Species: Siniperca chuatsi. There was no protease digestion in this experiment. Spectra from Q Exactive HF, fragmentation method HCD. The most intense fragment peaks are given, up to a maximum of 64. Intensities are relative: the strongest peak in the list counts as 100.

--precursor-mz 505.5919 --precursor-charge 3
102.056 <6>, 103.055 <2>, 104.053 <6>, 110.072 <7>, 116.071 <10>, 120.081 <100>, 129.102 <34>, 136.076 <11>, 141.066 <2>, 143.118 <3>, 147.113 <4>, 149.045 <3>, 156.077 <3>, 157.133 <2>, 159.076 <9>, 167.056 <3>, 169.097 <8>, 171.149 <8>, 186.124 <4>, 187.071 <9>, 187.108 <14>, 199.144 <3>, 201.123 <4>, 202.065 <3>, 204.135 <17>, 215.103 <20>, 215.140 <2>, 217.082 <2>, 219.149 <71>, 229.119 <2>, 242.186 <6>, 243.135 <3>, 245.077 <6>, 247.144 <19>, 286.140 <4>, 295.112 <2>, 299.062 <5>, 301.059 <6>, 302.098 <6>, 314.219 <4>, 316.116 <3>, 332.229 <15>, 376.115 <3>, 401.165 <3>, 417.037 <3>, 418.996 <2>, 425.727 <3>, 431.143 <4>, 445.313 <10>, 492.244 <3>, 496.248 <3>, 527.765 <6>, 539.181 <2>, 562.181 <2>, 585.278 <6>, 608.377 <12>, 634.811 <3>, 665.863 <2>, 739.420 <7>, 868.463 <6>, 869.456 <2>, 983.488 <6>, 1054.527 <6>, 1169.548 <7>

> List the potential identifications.
1. FVVDADEMYLKGK (99%)

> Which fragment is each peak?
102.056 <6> [Imm-E], 103.055 <2> [n/a], 104.053 <6> [Imm-M], 110.072 <7> [n/a], 116.071 <10> [n/a], 120.081 <100> [Imm-F], 129.102 <34> [y1-H2O], 136.076 <11> [Imm-Y], 141.066 <2> [n/a], 143.118 <3> [n/a], 147.113 <4> [y1], 149.045 <3> [n/a], 156.077 <3> [n/a], 157.133 <2> [n/a], 159.076 <9> [int. DA-CO], 167.056 <3> [n/a], 169.097 <8> [n/a], 171.149 <8> [int. VV-CO], 186.124 <4> [y2-H2O], 187.071 <9> [int. DA], 187.108 <14> [y2-NH3], 199.144 <3> [int. VV], 201.123 <4> [n/a], 202.065 <3> [n/a], 204.135 <17> [y2], 215.103 <20> [int. VD], 215.140 <2> [n/a], 217.082 <2> [int. DE-CO], 219.149 <71> [a2], 229.119 <2> [n/a], 242.186 <6> [int. LK], 243.135 <3> [n/a], 245.077 <6> [int. DE], 247.144 <19> [b2], 286.140 <4> [int. VDA], 295.112 <2> [int. MY], 299.062 <5> [n/a], 301.059 <6> [n/a], 302.098 <6> [int. DAD], 314.219 <4> [y3-H2O], 316.116 <3> [int. ADE], 332.229 <15> [y3], 376.115 <3> [int. DEM], 401.165 <3> [int. VDAD], 417.037 <3> [n/a], 418.996 <2> [n/a], 425.727 <3> [y7-H2O^2], 431.143 <4> [int. DADE], 445.313 <10> [y4], 492.244 <3> [y8^2], 496.248 <3> [n/a], 527.765 <6> [y9^2], 539.181 <2> [int. DEMY], 562.181 <2> [n/a], 585.278 <6> [y10^2], 608.377 <12> [y5], 634.811 <3> [y11^2], 665.863 <2> [n/a], 739.420 <7> [y6], 868.463 <6> [y7], 869.456 <2> [n/a], 983.488 <6> [y8], 1054.527 <6> [y9], 1169.548 <7> [y10]

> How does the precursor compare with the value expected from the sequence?
Compared with the calculated m/z (505.5902), the error amounts to +3.4 ppm.

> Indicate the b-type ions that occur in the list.
b2.

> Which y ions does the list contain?
y1, y2, y3, y4, y5, y6, y7, y8, y9, y10 and y11.

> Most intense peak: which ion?
m/z: 120.081 | Ion: Imm-F | Description: the immonium ion of phenylalanine